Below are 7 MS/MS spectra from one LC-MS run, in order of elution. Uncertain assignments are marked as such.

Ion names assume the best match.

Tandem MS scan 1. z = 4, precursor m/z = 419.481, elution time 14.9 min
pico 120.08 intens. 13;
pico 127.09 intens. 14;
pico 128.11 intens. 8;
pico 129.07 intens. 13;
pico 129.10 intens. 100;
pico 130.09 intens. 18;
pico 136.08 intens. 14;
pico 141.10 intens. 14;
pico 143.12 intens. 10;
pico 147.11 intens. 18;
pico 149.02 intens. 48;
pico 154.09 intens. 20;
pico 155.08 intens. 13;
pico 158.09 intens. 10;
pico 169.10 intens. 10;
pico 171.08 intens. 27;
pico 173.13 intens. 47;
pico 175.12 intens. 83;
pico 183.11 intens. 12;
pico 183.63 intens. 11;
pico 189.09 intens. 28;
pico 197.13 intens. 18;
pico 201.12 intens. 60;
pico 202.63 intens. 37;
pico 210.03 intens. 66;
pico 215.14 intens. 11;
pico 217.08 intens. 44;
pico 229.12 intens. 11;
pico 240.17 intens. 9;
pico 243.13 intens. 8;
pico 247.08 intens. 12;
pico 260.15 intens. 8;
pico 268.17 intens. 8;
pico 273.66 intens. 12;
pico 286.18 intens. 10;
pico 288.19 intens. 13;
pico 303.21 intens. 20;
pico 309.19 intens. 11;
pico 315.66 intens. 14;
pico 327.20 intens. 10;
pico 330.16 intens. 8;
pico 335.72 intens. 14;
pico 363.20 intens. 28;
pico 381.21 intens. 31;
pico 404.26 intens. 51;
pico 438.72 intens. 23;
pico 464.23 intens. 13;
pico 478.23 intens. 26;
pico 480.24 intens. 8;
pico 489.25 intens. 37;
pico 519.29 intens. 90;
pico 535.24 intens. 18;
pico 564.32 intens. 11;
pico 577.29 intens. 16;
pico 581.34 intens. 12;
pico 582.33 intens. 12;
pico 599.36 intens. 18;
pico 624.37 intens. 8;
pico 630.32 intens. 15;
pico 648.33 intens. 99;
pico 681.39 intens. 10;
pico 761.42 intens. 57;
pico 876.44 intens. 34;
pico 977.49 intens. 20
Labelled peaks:
- 175.12: y1
- 648.33: y5
- 761.42: y6
- 381.21: y6²⁺
- 876.44: y7
- 438.72: y7²⁺
- 158.09: y1-NH3
- 630.32: y5-H2O
- 315.66: y5-H2O²⁺
Best hit: LKKNTVDDISE[Carbamidomethyl]SLR
Match confidence: very low

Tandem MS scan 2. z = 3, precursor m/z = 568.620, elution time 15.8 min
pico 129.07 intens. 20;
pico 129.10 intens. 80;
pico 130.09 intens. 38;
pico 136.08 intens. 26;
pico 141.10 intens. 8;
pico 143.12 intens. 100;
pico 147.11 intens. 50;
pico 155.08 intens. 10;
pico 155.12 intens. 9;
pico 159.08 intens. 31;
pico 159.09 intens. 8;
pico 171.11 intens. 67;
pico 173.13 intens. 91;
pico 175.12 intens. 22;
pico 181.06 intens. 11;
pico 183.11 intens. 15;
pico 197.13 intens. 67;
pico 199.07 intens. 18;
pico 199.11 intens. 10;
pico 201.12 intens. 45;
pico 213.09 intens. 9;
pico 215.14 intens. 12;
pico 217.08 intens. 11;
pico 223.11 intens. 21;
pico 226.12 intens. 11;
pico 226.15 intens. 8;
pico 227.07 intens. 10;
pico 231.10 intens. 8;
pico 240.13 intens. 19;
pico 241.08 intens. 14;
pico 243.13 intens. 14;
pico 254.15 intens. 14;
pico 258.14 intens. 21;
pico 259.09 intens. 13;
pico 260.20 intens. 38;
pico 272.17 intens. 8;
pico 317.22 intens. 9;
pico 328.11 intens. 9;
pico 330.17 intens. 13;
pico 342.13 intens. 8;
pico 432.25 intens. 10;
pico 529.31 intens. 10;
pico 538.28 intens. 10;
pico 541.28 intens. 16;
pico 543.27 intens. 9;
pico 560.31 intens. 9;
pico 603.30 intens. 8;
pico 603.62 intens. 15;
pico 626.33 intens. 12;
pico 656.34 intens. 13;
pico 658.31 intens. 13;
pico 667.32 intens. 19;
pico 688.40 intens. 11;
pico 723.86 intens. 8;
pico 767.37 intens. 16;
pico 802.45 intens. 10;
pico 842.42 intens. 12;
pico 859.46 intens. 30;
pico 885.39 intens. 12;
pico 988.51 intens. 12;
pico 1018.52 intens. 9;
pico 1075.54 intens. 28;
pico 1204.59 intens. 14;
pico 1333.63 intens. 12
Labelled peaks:
- 147.11: y1
- 260.20: y2
- 432.25: y3
- 560.31: y4
- 688.40: y5
- 802.45: y6
- 859.46: y7
- 988.51: y8
- 1075.54: y9
- 538.28: y9²⁺
- 1204.59: y10
- 1333.63: y11
- 667.32: y11²⁺
- 723.86: y12²⁺
- 767.37: y13²⁺
- 171.11: b2
- 258.14: b3
- 129.10: y1-H2O
- 130.09: y1-NH3
- 543.27: y4-NH3
- 658.31: y11-H2O²⁺
- 240.13: b3-H2O
- 143.12: a2
- 159.08: int(AS)
- 173.13: int(SL-CO)
- 183.11: int(SL-H2O)
- 199.07: int(ES-H2O)
- 201.12: int(SL)
- 215.14: int(LE-CO)
- 217.08: int(ES)
- 231.10: int(EE-CO)
- 241.08: int(EE-H2O)
- 243.13: int(LE)
- 259.09: int(EE)
- 330.17: int(SLE)
Best hit: VASLEESEGNKQD[Carbamidomethyl]LK
Match confidence: medium

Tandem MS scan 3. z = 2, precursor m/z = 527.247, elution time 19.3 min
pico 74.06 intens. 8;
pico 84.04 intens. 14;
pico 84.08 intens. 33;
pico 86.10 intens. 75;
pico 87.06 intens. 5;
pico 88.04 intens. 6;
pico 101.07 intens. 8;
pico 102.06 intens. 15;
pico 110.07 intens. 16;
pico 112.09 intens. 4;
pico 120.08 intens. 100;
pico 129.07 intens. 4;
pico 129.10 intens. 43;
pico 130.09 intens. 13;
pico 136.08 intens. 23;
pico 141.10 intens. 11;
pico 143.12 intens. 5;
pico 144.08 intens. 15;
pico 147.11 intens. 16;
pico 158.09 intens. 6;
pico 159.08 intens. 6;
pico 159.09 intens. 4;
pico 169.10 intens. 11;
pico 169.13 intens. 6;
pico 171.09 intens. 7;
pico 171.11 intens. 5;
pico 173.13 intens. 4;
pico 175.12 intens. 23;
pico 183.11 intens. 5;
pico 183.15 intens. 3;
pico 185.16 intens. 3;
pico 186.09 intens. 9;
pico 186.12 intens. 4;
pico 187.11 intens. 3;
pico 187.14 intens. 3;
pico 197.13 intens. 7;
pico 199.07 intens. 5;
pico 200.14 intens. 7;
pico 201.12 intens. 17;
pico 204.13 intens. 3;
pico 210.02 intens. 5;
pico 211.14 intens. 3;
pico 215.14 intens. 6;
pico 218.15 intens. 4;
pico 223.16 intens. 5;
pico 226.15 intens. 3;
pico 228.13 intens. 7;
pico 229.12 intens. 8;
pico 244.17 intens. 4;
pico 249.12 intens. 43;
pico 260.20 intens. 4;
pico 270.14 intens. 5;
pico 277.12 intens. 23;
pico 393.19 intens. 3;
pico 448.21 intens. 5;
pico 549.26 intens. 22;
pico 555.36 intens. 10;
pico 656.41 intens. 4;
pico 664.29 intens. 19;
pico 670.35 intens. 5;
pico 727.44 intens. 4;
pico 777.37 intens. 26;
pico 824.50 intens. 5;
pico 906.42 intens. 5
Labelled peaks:
- 175.12: y1
- 448.21: y3
- 549.26: y4
- 664.29: y5
- 777.37: y6
- 906.42: y7
- 277.12: b2
- 158.09: y1-NH3
- 249.12: a2
- 201.12: int(LD-CO)
- 229.12: int(LD)
- 74.06: imm(T)
- 84.04: imm(E-H2O)
- 86.10: imm(L/I)
- 88.04: imm(D)
- 102.06: imm(E)
- 112.09: imm(R-NH3)
- 120.08: imm(F)
Best hit: FELDTSE[Carbamidomethyl]R
Match confidence: medium

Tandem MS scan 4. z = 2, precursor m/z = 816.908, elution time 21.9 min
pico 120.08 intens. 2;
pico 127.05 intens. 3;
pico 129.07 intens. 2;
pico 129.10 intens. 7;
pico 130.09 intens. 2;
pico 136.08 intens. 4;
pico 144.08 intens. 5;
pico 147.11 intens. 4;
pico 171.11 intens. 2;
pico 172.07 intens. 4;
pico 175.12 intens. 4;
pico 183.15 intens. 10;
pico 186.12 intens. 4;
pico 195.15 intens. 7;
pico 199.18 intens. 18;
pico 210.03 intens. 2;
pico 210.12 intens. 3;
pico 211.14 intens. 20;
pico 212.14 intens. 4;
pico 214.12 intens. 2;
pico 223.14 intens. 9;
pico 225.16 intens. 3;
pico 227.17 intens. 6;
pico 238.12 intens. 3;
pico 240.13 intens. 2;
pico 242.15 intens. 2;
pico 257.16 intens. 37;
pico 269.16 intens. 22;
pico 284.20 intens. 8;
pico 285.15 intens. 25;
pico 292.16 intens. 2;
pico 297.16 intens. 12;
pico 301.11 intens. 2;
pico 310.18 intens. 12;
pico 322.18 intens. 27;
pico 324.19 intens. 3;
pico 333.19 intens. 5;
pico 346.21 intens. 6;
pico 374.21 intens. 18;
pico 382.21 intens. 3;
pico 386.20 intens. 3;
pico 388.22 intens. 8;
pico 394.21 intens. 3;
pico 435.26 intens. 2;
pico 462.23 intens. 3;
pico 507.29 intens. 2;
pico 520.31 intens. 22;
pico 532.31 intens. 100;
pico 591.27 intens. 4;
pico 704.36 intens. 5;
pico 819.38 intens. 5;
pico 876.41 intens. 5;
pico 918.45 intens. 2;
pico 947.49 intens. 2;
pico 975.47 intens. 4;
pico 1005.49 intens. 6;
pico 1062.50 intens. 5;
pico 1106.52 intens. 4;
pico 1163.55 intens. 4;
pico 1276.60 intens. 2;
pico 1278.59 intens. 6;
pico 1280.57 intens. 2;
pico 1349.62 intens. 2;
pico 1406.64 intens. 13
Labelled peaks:
- 175.12: y1
- 333.19: y3
- 462.23: y4
- 591.27: y5
- 704.36: y6
- 819.38: y7
- 918.45: y8
- 1005.49: y9
- 1106.52: y10
- 1278.59: y11
- 1349.62: y12
- 1406.64: y13
- 227.17: b2
- 284.20: b3
- 199.18: a2
Best hit: ILGAD[Carbamidomethyl]TSVDLEETGR
Match confidence: low
Competing matches: ILGADTSVD[Carbamidomethyl]LEETGR - very low
Same sequence; the site is what is uncertain.

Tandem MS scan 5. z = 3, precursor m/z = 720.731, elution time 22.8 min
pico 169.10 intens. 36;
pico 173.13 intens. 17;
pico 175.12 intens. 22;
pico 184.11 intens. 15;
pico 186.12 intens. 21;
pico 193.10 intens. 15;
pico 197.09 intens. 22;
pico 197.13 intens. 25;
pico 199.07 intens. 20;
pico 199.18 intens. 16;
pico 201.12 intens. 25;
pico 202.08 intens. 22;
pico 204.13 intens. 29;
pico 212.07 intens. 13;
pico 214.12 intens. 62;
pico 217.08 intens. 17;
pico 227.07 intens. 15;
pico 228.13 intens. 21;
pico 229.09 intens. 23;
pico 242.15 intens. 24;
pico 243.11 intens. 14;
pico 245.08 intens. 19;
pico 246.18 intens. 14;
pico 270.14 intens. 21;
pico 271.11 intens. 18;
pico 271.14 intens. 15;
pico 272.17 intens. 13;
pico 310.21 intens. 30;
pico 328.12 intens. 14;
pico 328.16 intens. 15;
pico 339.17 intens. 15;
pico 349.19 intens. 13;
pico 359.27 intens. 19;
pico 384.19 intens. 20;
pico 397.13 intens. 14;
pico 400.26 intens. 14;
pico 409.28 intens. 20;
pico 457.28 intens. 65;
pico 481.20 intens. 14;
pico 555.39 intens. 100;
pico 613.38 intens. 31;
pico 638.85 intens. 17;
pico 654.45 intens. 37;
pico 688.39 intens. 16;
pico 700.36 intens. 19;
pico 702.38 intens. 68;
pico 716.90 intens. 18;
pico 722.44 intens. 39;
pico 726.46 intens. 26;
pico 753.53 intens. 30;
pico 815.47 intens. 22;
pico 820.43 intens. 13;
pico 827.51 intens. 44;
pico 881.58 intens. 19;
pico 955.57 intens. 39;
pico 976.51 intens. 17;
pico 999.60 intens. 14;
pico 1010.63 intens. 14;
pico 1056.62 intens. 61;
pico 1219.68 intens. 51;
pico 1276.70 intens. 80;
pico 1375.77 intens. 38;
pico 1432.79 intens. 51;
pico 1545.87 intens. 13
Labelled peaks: -
Best hit: no confident match

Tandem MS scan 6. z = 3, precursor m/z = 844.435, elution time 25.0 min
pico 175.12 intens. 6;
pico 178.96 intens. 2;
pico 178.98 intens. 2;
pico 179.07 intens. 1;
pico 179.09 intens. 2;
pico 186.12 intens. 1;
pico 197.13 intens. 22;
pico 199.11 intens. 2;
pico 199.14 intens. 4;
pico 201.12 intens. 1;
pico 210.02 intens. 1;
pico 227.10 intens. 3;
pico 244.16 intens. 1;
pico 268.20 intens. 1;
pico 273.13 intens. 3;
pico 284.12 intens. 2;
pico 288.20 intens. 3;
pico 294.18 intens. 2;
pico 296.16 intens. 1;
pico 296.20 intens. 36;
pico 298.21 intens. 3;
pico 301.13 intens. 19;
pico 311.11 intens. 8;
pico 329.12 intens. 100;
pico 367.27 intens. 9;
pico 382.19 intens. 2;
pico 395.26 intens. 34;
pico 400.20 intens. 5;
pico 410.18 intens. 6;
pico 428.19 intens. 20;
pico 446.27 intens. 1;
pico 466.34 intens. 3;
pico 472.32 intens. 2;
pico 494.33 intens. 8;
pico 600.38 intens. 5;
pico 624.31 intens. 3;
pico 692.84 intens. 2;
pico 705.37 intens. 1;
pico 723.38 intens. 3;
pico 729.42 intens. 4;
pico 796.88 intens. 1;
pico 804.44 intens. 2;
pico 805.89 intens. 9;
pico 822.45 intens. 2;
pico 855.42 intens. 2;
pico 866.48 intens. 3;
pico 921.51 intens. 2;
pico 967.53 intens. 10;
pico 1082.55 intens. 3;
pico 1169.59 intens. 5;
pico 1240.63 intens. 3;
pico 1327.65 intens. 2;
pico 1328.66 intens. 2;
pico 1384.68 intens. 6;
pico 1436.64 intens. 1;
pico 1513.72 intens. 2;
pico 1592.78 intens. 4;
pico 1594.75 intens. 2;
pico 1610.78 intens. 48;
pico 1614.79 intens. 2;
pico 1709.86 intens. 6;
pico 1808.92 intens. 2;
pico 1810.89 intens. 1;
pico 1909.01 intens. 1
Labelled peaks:
- 175.12: y1
- 288.20: y2
- 472.32: y4
- 600.38: y5
- 729.42: y6
- 866.48: y7
- 967.53: y8
- 1082.55: y9
- 1169.59: y10
- 1240.63: y11
- 1327.65: y12
- 1384.68: y13
- 692.84: y13²⁺
- 1513.72: y14
- 1610.78: y15
- 805.89: y15²⁺
- 1709.86: y16
- 855.42: y16²⁺
- 1808.92: y17
- 329.12: b2
- 428.19: b3
- 624.31: b5
- 723.38: b6
- 822.45: b7
- 921.51: b8
- 1592.78: y15-H2O
- 796.88: y15-H2O²⁺
- 311.11: b2-H2O
- 410.18: b3-H2O
- 705.37: b6-H2O
- 804.44: b7-H2O
- 301.13: a2
- 400.20: a3
- 197.13: int(VP)
- 199.11: int(PE-CO)
- 199.14: int(VV)
- 227.10: int(PE)
- 284.12: int(PEG)
- 296.20: int(VPV)
- 298.21: int(VVV)
- 395.26: int(VPVV)
- 494.33: int(PVVVV)
- 1328.66: y12 isotope
Best hit: [Formyl]-YHVPVVVVPEGSASDTHEQAILR
Match confidence: fairly high

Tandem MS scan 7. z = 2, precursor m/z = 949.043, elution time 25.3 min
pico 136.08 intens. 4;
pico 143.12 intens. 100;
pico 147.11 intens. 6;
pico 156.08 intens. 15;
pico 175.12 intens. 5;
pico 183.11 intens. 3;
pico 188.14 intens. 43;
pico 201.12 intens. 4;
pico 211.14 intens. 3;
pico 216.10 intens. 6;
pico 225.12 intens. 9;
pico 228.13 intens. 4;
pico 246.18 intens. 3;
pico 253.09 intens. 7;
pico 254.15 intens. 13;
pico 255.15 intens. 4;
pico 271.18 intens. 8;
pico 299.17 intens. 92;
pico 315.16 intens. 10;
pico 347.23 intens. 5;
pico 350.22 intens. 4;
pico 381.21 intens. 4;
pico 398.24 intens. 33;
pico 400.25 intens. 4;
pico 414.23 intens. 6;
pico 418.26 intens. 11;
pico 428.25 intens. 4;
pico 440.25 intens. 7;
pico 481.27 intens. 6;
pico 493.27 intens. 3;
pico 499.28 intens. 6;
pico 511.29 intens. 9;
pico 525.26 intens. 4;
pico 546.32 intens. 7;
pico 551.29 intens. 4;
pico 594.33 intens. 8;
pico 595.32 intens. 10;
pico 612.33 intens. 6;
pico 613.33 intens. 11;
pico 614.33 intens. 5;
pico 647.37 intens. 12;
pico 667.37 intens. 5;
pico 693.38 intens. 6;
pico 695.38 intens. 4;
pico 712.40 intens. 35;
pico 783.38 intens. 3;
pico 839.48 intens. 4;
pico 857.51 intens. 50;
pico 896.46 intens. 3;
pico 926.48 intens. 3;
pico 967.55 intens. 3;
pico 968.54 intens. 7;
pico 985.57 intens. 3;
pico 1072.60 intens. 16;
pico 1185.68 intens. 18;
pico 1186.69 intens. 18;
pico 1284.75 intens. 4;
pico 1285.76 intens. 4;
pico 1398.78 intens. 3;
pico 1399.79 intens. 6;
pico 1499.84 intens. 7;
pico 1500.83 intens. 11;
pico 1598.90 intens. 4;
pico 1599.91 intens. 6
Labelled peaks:
- 147.11: y1
- 246.18: y2
- 347.23: y3
- 418.26: y4
- 546.32: y5
- 647.37: y6
- 857.51: y8
- 985.57: y9
- 1072.60: y10
- 1185.68: y11
- 1284.75: y12
- 1398.78: y13
- 1499.84: y14
- 1598.90: y15
- 299.17: b2
- 398.24: b3
- 499.28: b4
- 613.33: b5
- 712.40: b6
- 400.25: y4-H2O
- 967.55: y9-H2O
- 968.54: y9-NH3
- 381.21: b3-NH3
- 481.27: b4-H2O
- 595.32: b5-H2O
- 695.38: b6-NH3
- 143.12: a1
- 271.18: a2
- 183.11: int(VT-H2O)
- 201.12: int(VT)
- 211.14: int(PL)
- 216.10: int(TN)
- 228.13: int(QV)
- 315.16: int(VTN)
- 414.23: int(VTNV)
- 428.25: int(TNVL)
- 440.25: int(QPLT)
- 511.29: int(PLTQA)
- 612.33: int(PLTQAT)
- 1186.69: y11 isotope
- 1285.76: y12 isotope
- 1500.83: y14 isotope
- 1599.91: y15 isotope
Best hit: [Carbamidomethyl]-LQVTNVLSQPLTQATVK
Match confidence: medium

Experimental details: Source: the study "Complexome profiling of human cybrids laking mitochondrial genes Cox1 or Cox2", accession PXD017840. organism=Homo sapiens. Conditions of this sample: run type: fraction series; strain: 143B osteosarcoma-derived cybrid; genotype: lacking mitochondrial MT-CO1 (Cox1); extract: blue-native gel slice, in-gel tryptic digest; fraction: 30. The peptides result from digestion with trypsin. These are HCD spectra acquired on Q Exactive.